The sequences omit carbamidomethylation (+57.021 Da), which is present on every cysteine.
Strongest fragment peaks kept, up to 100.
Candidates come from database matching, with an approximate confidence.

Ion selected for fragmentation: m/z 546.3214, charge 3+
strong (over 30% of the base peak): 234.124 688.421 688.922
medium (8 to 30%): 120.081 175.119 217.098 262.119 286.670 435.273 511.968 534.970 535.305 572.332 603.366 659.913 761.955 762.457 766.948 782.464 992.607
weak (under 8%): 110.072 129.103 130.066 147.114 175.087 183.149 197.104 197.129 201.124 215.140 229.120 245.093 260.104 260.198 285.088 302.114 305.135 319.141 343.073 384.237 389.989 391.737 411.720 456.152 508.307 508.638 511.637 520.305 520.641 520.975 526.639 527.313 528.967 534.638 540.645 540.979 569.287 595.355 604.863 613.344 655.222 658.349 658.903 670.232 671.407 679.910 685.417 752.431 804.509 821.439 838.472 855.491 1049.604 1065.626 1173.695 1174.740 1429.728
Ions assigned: 175.119: y1 +R, 435.273: y3 +FL, 572.332: y4 +H, 286.670: y4(2+), 685.417: y5 +L, 782.464: y6 +P, 391.737: y6(2+), 992.607: y8 +PL, 603.366: y10(2+) +GR, 659.913: y11(2+) +L, 688.421: y12(2+) +G, 761.955: y13(2+) +F, 508.307: y13(3+), 262.119: b2 +NF, 319.141: b3 +G, 855.491: b8, 1065.626: b10 +PL, 679.910: y12-NH3(2+), 245.093: b2-NH3, 302.114: b3-NH3, 234.124: a2, 540.645: prec-NH3(3+), 384.237: int. GLGR, 110.072: H immonium, 120.081: F immonium, 508.638: y13(3+) 13C, 688.922: y12(2+) 13C, 762.457: y13(2+) 13C
Possible peptides: {"NFGLGRPLPLHFLR": "very strong"}
Calculated mass: 1635.9362 Da | Precursor error: +3.8 ppm | Explained intensity: 72% | Species: Homo sapiens | Precursor neutral mass: 1635.942 Da

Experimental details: The sample was taken from Homo sapiens. Dissociation method: HCD.